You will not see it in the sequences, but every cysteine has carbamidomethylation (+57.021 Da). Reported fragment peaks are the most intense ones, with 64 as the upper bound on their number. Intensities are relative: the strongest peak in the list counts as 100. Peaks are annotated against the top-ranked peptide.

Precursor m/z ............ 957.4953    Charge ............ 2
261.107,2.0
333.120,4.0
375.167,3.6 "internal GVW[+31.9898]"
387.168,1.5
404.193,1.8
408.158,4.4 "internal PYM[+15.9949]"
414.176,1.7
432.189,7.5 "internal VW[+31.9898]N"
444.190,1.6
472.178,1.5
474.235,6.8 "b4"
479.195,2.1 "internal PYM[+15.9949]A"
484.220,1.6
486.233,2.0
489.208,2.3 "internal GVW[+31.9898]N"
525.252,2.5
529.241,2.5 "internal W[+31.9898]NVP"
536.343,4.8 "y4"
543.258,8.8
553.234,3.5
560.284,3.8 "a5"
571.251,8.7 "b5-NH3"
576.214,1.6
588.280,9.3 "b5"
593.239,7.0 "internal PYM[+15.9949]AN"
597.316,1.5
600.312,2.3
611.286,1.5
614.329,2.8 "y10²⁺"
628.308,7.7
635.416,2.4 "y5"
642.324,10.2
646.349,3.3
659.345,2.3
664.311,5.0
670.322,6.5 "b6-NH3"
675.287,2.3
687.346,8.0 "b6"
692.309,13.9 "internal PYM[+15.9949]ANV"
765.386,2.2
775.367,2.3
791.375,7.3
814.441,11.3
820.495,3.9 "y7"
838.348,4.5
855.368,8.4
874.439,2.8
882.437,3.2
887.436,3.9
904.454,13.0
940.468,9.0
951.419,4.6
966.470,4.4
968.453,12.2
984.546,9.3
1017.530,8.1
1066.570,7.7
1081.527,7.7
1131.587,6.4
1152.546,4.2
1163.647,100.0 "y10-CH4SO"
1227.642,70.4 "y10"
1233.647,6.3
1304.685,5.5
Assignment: VGVW[+31.9898]NVPYM[+15.9949]ANVYLIK (35%) or something else (65%)
Precursor neutral mass: 1912.976 Da

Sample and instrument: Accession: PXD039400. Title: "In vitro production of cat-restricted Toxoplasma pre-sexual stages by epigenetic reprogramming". Organisms in this study: Homo sapiens and Toxoplasma gondii RH. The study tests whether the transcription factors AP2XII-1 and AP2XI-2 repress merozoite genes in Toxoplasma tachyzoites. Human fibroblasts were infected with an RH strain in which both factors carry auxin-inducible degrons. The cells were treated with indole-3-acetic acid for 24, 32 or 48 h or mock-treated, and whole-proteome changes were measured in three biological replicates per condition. Conditions of this sample: strain: RH AP2XII-1 mAID / AP2XI-2 mAID; material: infected human foreskin fibroblast cells; genotype: AP2XII-1 and AP2XI-2 conditional double knockdown (auxin-inducible degron); treatment: indole-3-acetic acid (AP2 depletion); time: 48 h; medium: DMEM with 10% fetal bovine serum. The peptides result from digestion with trypsin. Acquired on Q Exactive HF.